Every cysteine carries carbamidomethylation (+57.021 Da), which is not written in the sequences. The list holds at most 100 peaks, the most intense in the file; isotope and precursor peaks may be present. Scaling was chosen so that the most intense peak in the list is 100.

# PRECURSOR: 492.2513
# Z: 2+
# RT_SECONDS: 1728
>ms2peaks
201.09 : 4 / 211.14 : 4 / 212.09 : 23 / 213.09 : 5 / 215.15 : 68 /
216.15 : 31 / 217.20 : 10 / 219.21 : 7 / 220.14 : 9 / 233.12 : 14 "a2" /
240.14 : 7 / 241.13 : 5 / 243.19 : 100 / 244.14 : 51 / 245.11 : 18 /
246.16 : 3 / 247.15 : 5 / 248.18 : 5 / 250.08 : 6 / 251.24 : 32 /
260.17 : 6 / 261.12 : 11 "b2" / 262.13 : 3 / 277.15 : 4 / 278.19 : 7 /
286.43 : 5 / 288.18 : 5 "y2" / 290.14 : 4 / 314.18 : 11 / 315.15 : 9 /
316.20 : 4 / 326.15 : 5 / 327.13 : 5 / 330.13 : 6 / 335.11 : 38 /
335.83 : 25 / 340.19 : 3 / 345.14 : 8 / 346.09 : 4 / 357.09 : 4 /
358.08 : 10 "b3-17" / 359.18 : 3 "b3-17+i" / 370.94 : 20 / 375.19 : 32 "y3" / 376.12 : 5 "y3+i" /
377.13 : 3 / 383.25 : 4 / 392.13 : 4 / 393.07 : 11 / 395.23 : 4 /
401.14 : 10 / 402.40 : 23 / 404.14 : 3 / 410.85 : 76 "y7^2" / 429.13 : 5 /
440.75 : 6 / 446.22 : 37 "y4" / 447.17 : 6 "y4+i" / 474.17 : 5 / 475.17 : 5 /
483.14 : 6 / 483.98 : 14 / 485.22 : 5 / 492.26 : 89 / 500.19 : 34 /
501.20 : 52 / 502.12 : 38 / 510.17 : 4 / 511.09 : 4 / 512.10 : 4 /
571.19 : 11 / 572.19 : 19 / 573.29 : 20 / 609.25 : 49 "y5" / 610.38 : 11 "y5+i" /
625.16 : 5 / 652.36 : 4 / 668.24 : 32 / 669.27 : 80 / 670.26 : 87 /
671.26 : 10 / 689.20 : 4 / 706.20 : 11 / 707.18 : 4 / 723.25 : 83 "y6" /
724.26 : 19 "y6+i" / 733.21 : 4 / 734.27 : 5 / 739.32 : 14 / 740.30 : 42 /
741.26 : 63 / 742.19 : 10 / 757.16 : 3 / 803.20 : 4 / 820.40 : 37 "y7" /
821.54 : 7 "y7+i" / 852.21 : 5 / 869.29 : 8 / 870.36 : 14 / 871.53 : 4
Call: YPNYASLR
Match confidence: 0.98
Close rivals: -
Mods: none | Chemical formula: C45H66N12O13 | Theoretical neutral mass: 982.4872 Da | Matched intensity: 23% | Bonds covered: 6 of 7 | Protein: Uncharacterized protein YyaQ (yyaQ, P37507) | Location: 26-33 | Precursor neutral mass: 982.488 Da | Order not shown by the fragments: L7-R8

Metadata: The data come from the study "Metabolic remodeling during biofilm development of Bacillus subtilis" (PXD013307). The biological material was derived from Bacillus subtilis subsp. subtilis NCIB 3610 = ATCC 6051 = DSM 10. Recorded for this sample: strain: NCIB 3610; material: pellicle biofilm cells; time: 28 h. Enzymatic digestion was performed using trypsin. The experiment used HCD for fragmentation. The fragment scans are low resolution (about ±0.5 m/z).